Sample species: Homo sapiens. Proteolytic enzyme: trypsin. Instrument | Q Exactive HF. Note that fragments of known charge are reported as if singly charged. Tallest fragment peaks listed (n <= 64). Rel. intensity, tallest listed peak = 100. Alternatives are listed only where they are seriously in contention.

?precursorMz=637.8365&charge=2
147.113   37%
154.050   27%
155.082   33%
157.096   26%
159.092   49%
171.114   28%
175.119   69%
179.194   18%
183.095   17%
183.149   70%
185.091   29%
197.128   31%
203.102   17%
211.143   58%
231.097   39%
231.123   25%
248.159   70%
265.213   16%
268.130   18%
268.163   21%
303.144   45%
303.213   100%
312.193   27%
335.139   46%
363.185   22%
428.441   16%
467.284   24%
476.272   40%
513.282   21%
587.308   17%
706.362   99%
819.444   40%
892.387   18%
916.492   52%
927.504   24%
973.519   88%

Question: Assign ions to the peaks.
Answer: 147.113: y1 +K | 248.159: y2 +T | 363.185: y3 +D | 476.272: y4 +L | 706.362: y6 +TE | 819.444: y7 +L | 916.492: y8 +P | 973.519: y9 +G | 171.114: b2 +GL | 587.308: y5-H2O | 268.163: internal-GPL | 312.193: internal-PLT

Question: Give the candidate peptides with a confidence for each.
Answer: GLMGPLTELDTK
Probability correct: 0.99

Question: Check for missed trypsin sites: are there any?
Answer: None.

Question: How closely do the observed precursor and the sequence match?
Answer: Referenced to the computed m/z of 637.8367, the error is -0.3 ppm.

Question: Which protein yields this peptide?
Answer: Transcriptional adapter 3 (TADA3, O75528), residues 224 to 235.